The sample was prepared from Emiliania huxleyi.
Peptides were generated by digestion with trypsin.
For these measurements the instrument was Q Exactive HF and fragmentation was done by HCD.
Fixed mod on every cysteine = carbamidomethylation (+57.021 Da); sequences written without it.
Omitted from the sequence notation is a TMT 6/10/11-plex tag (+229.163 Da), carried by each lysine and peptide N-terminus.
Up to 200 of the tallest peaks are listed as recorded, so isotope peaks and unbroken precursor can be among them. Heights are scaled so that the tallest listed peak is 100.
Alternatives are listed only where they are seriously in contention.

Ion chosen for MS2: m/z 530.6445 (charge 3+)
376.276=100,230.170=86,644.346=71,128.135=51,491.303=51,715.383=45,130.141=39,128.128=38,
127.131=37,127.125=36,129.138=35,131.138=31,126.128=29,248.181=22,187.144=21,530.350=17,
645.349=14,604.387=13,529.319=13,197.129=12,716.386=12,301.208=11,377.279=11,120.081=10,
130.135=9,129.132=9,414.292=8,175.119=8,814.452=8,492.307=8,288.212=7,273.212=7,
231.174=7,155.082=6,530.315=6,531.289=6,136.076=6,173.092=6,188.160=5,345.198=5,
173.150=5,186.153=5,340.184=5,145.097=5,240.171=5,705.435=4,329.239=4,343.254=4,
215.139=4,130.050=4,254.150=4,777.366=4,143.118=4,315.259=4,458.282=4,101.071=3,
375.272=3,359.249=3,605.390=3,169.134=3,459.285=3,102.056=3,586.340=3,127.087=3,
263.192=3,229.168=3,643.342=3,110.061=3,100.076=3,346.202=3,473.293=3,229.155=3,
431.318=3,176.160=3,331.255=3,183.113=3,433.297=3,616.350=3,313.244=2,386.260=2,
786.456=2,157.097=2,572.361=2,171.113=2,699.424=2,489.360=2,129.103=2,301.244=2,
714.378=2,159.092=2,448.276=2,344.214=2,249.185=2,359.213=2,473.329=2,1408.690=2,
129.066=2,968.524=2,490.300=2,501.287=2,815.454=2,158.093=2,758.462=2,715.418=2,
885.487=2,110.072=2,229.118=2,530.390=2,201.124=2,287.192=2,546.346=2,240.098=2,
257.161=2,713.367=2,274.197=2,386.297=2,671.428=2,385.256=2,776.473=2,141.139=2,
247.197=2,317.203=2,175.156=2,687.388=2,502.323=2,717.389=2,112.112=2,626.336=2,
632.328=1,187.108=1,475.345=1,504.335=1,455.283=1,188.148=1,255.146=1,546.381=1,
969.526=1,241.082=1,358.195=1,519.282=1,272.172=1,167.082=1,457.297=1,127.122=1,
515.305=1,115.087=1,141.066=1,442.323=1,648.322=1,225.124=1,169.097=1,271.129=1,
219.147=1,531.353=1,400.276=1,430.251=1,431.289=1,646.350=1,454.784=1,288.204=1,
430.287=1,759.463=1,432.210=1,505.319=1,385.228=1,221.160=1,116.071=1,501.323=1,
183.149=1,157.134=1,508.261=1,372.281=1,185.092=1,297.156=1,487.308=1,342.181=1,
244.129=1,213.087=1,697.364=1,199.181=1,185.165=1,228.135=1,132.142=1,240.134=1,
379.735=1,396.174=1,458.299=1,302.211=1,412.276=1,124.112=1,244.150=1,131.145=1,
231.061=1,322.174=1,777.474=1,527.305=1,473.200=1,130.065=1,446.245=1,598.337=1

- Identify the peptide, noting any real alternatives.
  #1 ALDDAVATLDK [99%]

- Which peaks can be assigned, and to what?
  376.276 y1+
230.170 intact tag
644.346 b4+
128.135 tag reporter
491.303 y2+
715.383 b5+
130.141 tag reporter
128.128 tag reporter
127.131 tag reporter
127.125 tag reporter
129.138 tag reporter
131.138 tag reporter
126.128 tag reporter
187.144 int(TL-CO)
645.349 b4+ iso1
604.387 y3+
197.129 int(TL-H2O)
716.386 b5+ iso1
301.208 b1+
377.279 y1+ iso1
130.135 tag reporter
129.132 tag reporter
414.292 b2+
814.452 b6+
492.307 y2+ iso1
273.212 a1+
231.174 intact tag iso1
155.082 int(AT-H2O)
173.092 int(AT)
145.097 int(AT-CO)
705.435 y4+
215.139 int(TL)
143.118 int(AV-CO)
359.249 y1-NH3+
605.390 y3+ iso1
473.293 y2-H2O+
616.350 a4+
786.456 a6+
171.113 int(AV)
344.214 y4-H2O++
968.524 b8-H2O+
815.454 b6+ iso1
758.462 y5-H2O+
885.487 b7+
229.118 int(LD)
201.124 int(LD-CO)
386.297 a2+
776.473 y5+
687.388 a5+
717.389 b5+ iso2
626.336 b4-H2O+
188.148 int(TL-CO) iso1
969.526 b8-H2O+ iso1
127.122 tag reporter
646.350 b4+ iso2
759.463 y5-H2O+ iso1
501.323 a3+
132.142 tag reporter iso1
379.735 y5-H2O++
302.211 b1+ iso1
131.145 tag reporter
231.061 int(DD)
777.474 y5+ iso1